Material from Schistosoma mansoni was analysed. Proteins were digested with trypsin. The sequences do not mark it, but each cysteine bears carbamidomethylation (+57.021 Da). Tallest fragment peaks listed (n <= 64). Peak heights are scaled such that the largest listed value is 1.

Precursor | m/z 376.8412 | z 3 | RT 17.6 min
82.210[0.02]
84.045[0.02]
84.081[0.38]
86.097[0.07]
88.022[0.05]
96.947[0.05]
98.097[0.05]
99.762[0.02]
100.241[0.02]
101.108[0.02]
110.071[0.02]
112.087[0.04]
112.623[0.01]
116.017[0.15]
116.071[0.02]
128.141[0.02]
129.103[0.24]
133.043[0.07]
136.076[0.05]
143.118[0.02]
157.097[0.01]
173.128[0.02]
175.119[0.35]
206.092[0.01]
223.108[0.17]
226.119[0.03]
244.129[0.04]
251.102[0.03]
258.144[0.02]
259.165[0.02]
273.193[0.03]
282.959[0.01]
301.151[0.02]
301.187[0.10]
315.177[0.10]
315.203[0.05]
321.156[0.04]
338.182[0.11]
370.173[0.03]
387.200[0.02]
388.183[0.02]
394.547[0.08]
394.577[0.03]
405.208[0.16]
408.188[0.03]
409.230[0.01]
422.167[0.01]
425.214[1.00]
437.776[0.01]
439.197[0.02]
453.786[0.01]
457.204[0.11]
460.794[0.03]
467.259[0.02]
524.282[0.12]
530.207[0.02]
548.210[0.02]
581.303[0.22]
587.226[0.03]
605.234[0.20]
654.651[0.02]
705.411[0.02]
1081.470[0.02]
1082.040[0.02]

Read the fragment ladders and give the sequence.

The uncharged mass of the precursor at m/z 376.8412 (3+) is 1127.502 Da.

Stepping through the y ions from the C-terminus, beginning from water plus a proton (19.018):
y1 175.119: +156.101 = R
y2 338.182: +163.063 = Y
y3 425.214: +87.032 = S
y4 524.282: +99.068 = V
y5 581.303: +57.021 = G
From the last y ion to the intact peptide (MH+): 547.21 = an unresolved gap

b series | from N-terminus | start H+ (1.007):
b2 244.129: +243.122 = tentatively D + K, or R + S, order unknown
b3 301.151: +57.022 = G
b4 388.183: +87.032 = S
b5 548.210: +160.027 = C(+57.02)
b6 605.234: +57.024 = G

These steps get as far as [243.122 Da]GSCGVSYR, leaving the gaps open.

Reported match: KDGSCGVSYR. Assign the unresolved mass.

243.122 Da is KD, whose residues add up to 243.122.
The whole peptide comes to 1127.503 Da, against 1127.502 measured.

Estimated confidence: secure
Assigned peaks: y3 = 425.214 | imm(K-NH3) = 84.081 | y1 = 175.119 | internal-GV-CO = 129.103 | y5 = 581.303 | b6 = 605.234 | internal-SY-CO = 223.108 | y4 = 524.282 | y2 = 338.182 | imm(C(cam)) = 133.043 | imm(Y) = 136.076 | imm(R-NH3) = 112.087 | y2-NH3 = 321.156 | b2 = 244.129 | internal-SY = 251.102 | b4-H2O = 370.173 | b6-H2O = 587.226 | y3-NH3 = 408.188 | b2-H2O = 226.119 | b3 = 301.151 | b5 = 548.210 | b4 = 388.183 | b5-H2O = 530.207 | a1 = 101.108 | internal-GV = 157.097